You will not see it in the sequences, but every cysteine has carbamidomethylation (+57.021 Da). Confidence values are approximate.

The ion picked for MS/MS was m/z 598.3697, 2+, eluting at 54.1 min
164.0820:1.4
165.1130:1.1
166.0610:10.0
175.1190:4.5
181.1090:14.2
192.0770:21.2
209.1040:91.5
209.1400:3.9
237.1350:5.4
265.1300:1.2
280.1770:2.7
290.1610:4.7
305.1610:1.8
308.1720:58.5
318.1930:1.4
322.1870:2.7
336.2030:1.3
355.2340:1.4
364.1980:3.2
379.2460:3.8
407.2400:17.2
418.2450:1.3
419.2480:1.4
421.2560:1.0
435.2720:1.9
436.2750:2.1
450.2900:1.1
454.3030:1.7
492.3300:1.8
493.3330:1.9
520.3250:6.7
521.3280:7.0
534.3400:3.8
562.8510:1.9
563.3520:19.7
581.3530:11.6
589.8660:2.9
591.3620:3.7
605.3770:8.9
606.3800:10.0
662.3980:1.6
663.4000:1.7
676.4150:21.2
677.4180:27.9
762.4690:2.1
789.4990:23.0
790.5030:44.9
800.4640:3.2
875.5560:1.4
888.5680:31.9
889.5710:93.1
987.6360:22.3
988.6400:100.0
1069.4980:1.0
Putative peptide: AHVVLAAVLFR
Est. probability: 0.99
Formula: C57H94N16O12 | Precursor mass error: +0.9 ppm | Cleavages seen: 10 of 10 | From protein: Acetyl-CoA carboxylase ACC1 (ACC1, S8FE00) | Location: 848-858 | Species: Toxoplasma gondii | Measured neutral mass: 1194.725 Da | Residues the ladder does not order: none
Ion assignments:
y1 175.1190
a2 181.1090
b2 209.1040
internal HV-CO 209.1400
internal HV 237.1350
a3 280.1770
b3-H2O 290.1610
y2-NH3 305.1610
b3 308.1720
y2 322.1870
internal HVV 336.2030
internal VLAA 355.2340
a4 379.2460
b4 407.2400
y3-NH3 418.2450
y3 435.2720
y8-NH3^2 436.2750
a5 492.3300
b5 520.3250
y4 534.3400
y10^2 562.8510
b6 591.3620
y5 605.3770
b7 662.3980
y6 676.4150
y7 789.4990
y8 888.5680
y9 987.6360

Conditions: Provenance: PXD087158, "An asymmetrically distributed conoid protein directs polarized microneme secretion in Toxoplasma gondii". The sample was sourced from Toxoplasma gondii ME49. Digest: trypsin.